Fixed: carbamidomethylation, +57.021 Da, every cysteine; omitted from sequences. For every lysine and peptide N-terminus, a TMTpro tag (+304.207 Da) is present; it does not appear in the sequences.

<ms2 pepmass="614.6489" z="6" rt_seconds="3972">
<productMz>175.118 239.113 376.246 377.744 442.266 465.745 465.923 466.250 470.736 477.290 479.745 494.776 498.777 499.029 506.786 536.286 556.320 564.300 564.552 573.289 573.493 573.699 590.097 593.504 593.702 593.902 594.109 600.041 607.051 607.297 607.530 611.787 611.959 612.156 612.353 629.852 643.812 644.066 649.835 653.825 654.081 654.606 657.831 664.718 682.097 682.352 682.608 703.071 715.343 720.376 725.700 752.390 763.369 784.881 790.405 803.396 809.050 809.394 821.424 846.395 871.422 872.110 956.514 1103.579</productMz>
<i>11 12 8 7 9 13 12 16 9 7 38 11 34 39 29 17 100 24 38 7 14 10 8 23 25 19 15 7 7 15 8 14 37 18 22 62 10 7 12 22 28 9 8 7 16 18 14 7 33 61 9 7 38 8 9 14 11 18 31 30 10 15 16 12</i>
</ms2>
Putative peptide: ATAGDTHLGGEDFDNRLVNHFVEEFKR
Estimated confidence: high, 99%
Calculated monoisotopic mass: 3681.8785 Da | Precursor error: -7.8 ppm | Bonds covered: 16 of 26
Marked peaks: 175.118 y1; 239.113 int(TH); 376.246 b1; 377.744 y3^2; 442.266 y4^2; 465.923 y8^3; 470.736 b7-H2O^2; 477.290 b2; 479.745 b7^2; 506.786 y5^2; 536.286 b8^2; 556.320 y6^2; 629.852 y7^2; 657.831 b11^2; 715.343 b12^2; 720.376 b5; 763.369 b19^3; 790.405 y16^3; 809.050 b20^3; 821.424 b6; 846.395 b14^2; 871.422 y19^3

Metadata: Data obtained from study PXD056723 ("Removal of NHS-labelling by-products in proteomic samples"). Organisms in this study: Homo sapiens and Bos taurus. The sample: strain: Expi293; material: cell line tryptic peptides; treatment: Tris quench. Cleaved with trypsin. The peptide ions were fragmented by HCD; the mass spectrometer was Orbitrap Ascend.